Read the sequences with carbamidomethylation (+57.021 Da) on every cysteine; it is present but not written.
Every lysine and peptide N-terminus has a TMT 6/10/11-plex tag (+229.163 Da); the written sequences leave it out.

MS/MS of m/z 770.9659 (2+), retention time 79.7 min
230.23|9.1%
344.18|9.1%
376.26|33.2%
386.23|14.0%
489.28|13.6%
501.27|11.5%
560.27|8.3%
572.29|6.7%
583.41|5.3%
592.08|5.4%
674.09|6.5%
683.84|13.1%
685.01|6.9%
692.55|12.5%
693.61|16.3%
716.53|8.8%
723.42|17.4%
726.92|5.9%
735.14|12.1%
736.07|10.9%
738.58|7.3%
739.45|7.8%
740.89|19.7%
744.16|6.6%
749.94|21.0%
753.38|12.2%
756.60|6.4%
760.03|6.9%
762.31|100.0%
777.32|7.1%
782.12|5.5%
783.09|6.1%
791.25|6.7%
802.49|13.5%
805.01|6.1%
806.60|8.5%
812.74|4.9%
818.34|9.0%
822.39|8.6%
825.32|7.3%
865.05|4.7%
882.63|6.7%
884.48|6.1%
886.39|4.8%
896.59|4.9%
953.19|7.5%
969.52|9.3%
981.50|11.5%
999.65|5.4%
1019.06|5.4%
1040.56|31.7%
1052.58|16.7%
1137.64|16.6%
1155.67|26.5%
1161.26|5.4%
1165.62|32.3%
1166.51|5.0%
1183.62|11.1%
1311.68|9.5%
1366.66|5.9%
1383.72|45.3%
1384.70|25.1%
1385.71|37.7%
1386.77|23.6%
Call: RDAFVYAIK 0.99
Elemental formula: C67[13C]8H119N15[15N]2O17
Monoisotopic mass: 1539.9179 Da
Precursor mass error: -0.4 ppm
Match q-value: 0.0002
From protein: Transmembrane 9 superfamily member 3 (TM9SF3, Q9HD45)
Protein positions: 117-125
Species: Homo sapiens
Neutral mass: 1539.917 Da
Ions assigned: 376.26 [y1], 489.28 [y2], 560.27 [y3], 723.42 [y4], 822.39 [y5], 969.52 [y6], 1040.56 [y7], 1155.67 [y8], 386.23 [b1], 501.27 [b2], 572.29 [b3], 818.34 [b5], 981.50 [b6], 1052.58 [b7], 1165.62 [b8], 583.41 [b8 2+], 1137.64 [y8-H2O or a8], 762.31 [precursor-H2O 2+], 1166.51 [b8 iso1]

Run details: Sample species: Homo sapiens. The sample was digested using trypsin. Peptides were fragmented with CID and the spectra were recorded on Orbitrap Fusion. Expect fragment mass errors of up to 0.5 m/z.